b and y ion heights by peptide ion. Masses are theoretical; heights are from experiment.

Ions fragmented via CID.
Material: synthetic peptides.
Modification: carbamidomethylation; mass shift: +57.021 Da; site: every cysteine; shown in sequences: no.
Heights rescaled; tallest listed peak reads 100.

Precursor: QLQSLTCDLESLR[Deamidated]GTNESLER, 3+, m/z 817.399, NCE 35
304.162 8 y2
370.208 5 b3
374.185 4 y6++
417.246 15 y3
424.709 7 y7++
453.220 2 y8++
457.241 7 b4
504.278 18 y4
531.762 16 y9++
570.325 20 b5
588.304 3 y10++
631.820 11 y11++
633.320 28 y5
671.372 22 b6
696.342 16 y12++
747.363 21 y6
752.884 34 y13++
773.383 29 b13++
801.893 41 b14++
810.397 2 y14++
831.403 8 b7
848.411 14 y7
852.417 4 b15++
890.413 5 y15++
905.432 100 y8
909.439 10 b16++
940.936 25 y16++
946.430 21 b8
973.960 20 b17++
997.478 18 y17++
1017.476 8 b18++
1040.994 9 y18++
1059.514 10 b9
1062.517 44 y9
1074.018 12 b19++
1105.024 19 y19++
1138.539 14 b20++
1161.566 5 y20++
1175.601 7 y10
1188.557 21 b10
1262.634 4 y11
1275.589 12 b11
1388.673 10 b12
1391.676 3 y12
1545.758 2 b13
1619.787 2 y14
1703.827 1 b15

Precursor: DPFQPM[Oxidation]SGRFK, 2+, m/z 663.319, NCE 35
360.155 3 b3
483.745 2 y8++
488.214 5 b4
557.279 7 y9++
605.805 100 y10++
838.424 19 y7
966.483 3 y8

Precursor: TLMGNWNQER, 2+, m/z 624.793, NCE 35
215.139 9 b2
304.162 6 y2
346.180 3 b3
403.201 2 b4
432.220 6 y3
517.727 100 y8++
546.263 19 y4
574.269 4 y9++
703.323 4 b6
732.342 19 y5
817.366 1 b7
846.385 10 y6
903.407 45 y7
945.425 3 b8
1034.447 34 y8
1074.467 3 b9

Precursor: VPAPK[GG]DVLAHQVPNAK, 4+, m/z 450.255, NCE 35
197.128 4 b2
215.126 1 y4++
268.166 3 b3
304.182 7 b5++
326.522 2 y9+++
328.690 1 y6++
359.545 5 y10+++
361.695 11 b6++
365.218 1 b4
381.549 1 b10+++
397.219 16 y7++
411.229 15 b7++
424.235 3 b11+++
429.246 8 y4
432.738 22 y8++
467.771 3 b8++
478.600 3 y12+++
489.280 37 y9++
489.609 21 b13+++
510.951 14 y13+++
527.623 1 b14+++
528.314 2 y5
534.630 29 y14+++
538.814 14 y10++
566.981 100 y15+++
571.819 2 b10++
596.328 19 y11++
607.356 2 b5
635.849 1 b11++
656.373 2 y6
722.383 3 b6
765.923 1 y13++

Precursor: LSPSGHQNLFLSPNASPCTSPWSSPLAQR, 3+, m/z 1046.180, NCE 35
374.215 3 y3
521.277 6 y9++
564.793 1 y10++
579.289 1 b6
584.352 28 y5
641.333 1 b12++
671.383 20 y6
689.859 2 b13++
695.333 2 y12++
707.347 2 b7
743.859 81 y13++
746.881 2 b14++
758.416 18 y7
782.399 6 b15++
787.375 10 y14++
821.390 5 b8
822.894 4 y15++
825.915 12 b16++
874.442 2 b17++
879.915 1 y16++
928.441 100 y17++
934.474 16 b9
944.495 5 y8
954.457 5 b18++
971.957 80 y18++
1004.981 5 b19++
1028.500 14 y19++
1041.548 4 y9
1081.542 17 b10
1102.034 15 y20++
1128.580 24 y10
1158.576 2 y21++
1190.063 11 b22++
1194.627 53 b11
1215.597 4 y22++
1229.627 13 y11
1233.579 10 b23++
1277.095 20 b24++
1279.626 2 y23++
1281.659 47 b12
1325.621 2 b25++
1376.667 2 y25++
1378.711 2 b13
1382.163 8 b26++
1389.658 4 y12
1417.682 7 b27++
1468.709 5 y27++
1481.711 8 b28++
1486.711 62 y13
1492.754 4 b14
1563.791 8 b15
1573.743 13 y14
1644.780 2 y15
1650.823 25 b16
1855.876 2 y17

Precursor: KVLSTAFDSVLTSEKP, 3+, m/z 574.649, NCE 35
244.166 1 y2
373.208 1 y3
460.240 3 y4
524.787 3 b10++
561.288 5 y5
631.853 3 b12++
674.372 6 y6
675.369 2 b13++
739.891 6 b14++
803.938 100 b15++
1048.567 2 b10
1478.774 1 b14